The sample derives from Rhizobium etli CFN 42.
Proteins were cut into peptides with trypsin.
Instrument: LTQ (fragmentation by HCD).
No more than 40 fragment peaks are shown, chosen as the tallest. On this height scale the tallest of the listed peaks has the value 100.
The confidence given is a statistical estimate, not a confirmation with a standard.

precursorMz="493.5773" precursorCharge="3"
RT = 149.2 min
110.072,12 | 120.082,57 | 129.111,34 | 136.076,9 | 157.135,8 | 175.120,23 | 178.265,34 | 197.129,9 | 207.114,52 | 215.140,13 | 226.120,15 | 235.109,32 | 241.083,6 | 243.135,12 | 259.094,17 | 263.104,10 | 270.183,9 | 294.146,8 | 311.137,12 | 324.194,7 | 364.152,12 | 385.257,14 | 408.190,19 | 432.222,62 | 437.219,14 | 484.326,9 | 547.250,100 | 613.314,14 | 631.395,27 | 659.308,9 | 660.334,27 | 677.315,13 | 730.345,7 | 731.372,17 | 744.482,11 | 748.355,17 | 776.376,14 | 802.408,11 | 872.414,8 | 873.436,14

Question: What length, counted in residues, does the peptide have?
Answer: It contains 14 residues.

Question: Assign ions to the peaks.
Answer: 547.250: y5, 432.222: y4, 120.082: imm F, 207.114: a2, 235.109: b2, 660.334: y6, 175.120: y1, 731.372: y7, 748.355: b7, 259.094: internal EE, 215.140: internal EL-28, 677.315: b6, 364.152: b3, 243.135: internal EL, 802.408: y8, 659.308: b6-18, 730.345: b7-18, 241.083: internal EE-18

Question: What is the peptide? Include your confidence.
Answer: SFEELAAAIDGAER
Estimated probability: 99%

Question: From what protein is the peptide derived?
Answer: Hypothetical conserved protein (RHE_CH01810, Q2K983), residues 232 to 245.